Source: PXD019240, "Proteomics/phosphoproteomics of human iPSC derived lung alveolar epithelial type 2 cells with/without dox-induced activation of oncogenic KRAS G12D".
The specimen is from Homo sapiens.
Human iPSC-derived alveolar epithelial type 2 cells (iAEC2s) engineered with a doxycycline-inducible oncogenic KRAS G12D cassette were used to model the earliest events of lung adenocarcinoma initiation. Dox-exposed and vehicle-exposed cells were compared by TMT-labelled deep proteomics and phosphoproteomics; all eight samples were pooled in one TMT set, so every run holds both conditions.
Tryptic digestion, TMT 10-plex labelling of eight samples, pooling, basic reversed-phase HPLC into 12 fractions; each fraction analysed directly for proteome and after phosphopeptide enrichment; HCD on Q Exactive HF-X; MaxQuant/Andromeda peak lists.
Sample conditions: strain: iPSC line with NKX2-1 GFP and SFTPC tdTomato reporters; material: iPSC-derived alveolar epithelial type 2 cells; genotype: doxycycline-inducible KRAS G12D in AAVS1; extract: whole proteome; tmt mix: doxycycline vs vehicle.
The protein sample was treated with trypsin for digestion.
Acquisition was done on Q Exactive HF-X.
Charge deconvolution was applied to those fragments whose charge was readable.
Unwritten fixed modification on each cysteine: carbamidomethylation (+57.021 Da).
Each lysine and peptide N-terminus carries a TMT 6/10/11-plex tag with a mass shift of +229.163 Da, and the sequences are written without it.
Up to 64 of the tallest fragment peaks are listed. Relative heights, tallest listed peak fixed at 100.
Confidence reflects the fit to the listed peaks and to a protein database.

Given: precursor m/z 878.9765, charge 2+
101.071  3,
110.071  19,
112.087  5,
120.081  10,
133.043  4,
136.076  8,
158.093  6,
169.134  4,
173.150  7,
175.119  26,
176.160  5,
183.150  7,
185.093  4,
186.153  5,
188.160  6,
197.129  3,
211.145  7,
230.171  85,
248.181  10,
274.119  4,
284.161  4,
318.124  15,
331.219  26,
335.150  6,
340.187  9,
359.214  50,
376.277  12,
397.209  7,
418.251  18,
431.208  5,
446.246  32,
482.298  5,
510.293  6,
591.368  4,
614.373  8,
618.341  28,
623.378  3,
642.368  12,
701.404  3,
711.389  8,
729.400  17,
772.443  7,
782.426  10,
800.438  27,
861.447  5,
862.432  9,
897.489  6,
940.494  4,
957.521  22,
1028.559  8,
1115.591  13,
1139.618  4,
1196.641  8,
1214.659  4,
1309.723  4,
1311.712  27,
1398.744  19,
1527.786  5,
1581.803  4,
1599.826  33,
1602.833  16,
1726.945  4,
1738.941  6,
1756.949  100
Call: ESPVSAPLEGLICR
Est. probability: 99%
Calculated mass: 1755.9392 Da; Intensity explained: 79%; Backbone bonds with an ion: 12 of 13; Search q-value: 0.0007; From protein: Nuclear receptor corepressor 1 (NCOR1, O75376); Precursor neutral mass: 1755.938 Da; Residues the ladder does not order: L8-E9
Peaks accounted for:
- y1, 175.119
- y2, 335.150
- y5, 618.341
- y8, 957.521
- y9, 1028.559
- y10, 1115.591
- y11, 1214.659
- y12, 1311.712
- y13, 1398.744
- b1, 359.214
- b2, 446.246
- b4, 642.368
- b5, 729.400
- b6, 800.438
- b7, 897.489
- b9, 1139.618
- b10, 1196.641
- b11, 1309.723
- y1-NH3, 158.093
- y2-NH3, 318.124
- y3-NH3, 431.208
- y8-NH3, 940.494
- b5-H2O, 711.389
- b6-H2O, 782.426
- a1, 331.219
- a2, 418.251
- a4, 614.373
- a5, 701.404
- a6, 772.443
- p, 1756.949
- internal PV-CO, 169.134
- internal PL-CO, 183.150
- internal SP, 185.093
- internal PV, 197.129
- internal PL, 211.145
- internal SPV, 284.161
- internal PLE, 340.187
- internal PLEG, 397.209
- internal PLEGL, 510.293
- internal PLEGLI, 623.378
- Imm-R-NH3, 112.087
- Imm-C(cam), 133.043
- whole tag, 230.171